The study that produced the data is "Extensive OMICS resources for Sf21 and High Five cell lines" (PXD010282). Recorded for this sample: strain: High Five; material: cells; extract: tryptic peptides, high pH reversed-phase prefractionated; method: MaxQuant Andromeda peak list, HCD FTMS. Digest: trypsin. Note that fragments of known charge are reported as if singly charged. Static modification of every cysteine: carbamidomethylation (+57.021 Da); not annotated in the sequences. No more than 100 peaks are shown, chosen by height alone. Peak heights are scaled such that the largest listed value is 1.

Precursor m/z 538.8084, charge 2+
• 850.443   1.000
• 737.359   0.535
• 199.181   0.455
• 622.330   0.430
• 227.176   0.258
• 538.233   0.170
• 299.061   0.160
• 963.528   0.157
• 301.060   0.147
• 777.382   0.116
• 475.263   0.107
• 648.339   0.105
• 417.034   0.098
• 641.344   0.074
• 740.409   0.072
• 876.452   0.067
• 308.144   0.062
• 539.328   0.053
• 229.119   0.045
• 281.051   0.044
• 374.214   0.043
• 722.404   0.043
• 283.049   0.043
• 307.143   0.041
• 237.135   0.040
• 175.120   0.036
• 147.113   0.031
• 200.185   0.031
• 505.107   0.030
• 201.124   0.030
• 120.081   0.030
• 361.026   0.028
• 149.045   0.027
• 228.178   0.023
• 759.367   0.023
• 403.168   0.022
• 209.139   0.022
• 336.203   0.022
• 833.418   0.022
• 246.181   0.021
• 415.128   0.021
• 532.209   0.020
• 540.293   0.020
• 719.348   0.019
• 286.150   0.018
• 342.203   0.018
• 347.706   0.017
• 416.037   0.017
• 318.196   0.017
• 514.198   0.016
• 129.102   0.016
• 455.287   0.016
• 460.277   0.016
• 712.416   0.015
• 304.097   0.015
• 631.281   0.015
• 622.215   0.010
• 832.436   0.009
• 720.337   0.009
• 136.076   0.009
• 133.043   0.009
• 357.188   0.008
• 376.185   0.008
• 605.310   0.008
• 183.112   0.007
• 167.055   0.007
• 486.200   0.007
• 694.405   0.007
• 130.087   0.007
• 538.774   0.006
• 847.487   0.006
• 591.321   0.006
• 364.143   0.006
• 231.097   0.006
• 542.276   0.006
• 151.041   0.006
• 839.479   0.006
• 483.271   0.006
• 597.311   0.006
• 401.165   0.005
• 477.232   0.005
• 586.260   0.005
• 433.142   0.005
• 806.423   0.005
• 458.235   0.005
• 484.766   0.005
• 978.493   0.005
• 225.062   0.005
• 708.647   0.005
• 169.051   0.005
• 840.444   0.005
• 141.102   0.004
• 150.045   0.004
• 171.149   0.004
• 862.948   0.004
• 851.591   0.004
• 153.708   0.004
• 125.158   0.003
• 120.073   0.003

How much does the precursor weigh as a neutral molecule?
It is 1075.602 Da, since (m/z − 1.00728) × 2 gives that value.

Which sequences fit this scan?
{"LLLDFTAQR": 0.99}

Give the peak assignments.
y1 175.120, y3 374.214, y4 475.263, y5 622.330, y6 737.359, y7 850.443, y8 963.528, b2 227.176, b4 455.287, y2-NH3 286.150, y3-NH3 357.188, y4-NH3 458.235, y5-NH3 605.310, y6-H2O 719.348, y6-NH3 720.337, y7-H2O 832.436, y7-NH3 833.418, a2 199.181, internal-LD-CO 201.124, internal-LD 229.119, internal-LLD 342.203, internal-LDF 376.185, internal-LDFT 477.232, imm. F 120.081, a2 iso1 200.185, b2 iso1 228.178

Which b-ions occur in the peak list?
b2 and b4.

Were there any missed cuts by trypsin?
No.

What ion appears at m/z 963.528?
m/z 963.528 is assigned as y8, that is, the last 8 residues (LLDFTAQR), charge 1+.